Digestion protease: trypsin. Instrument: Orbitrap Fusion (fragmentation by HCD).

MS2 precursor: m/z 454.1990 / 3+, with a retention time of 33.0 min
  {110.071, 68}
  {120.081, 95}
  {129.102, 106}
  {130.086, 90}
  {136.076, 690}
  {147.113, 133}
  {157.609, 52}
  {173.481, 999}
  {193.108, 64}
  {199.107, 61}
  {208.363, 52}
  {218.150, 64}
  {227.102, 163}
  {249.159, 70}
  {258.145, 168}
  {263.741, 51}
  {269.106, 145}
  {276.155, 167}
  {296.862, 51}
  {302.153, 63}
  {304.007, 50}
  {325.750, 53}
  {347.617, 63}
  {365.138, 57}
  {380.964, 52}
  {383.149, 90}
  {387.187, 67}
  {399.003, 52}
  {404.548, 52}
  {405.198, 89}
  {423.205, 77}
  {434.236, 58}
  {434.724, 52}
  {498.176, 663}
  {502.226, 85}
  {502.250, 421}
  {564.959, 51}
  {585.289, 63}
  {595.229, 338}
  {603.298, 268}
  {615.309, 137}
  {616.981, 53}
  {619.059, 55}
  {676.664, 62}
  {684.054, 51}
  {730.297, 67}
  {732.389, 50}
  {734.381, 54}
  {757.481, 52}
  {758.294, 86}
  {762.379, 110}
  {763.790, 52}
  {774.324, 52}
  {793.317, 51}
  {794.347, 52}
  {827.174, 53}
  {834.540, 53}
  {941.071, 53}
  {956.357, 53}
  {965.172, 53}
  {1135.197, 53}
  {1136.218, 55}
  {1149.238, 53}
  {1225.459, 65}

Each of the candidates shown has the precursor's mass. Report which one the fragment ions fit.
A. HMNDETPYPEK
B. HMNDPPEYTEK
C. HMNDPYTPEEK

Option: C; peptide: HMNDPYTPEEK. Tally of matched b and y ions: 6 for A, 6 for B and 11 for C.

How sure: 99%
Assignments: 110.071 immonium H; 129.102 y1-H2O; 130.086 y1-NH3; 136.076 immonium Y; 147.113 y1; 199.107 TP internal; 227.102 PE internal; 258.145 y2-H2O; 269.106 b2; 276.155 y2; 302.153 y5^2; 365.138 b3-H2O; 383.149 b3; 387.187 y3-H2O; 405.198 y3; 423.205 y7-H2O^2; 498.176 b4; 502.250 y4; 585.289 y5-H2O; 595.229 b5; 603.298 y5; 730.297 a6; 758.294 b6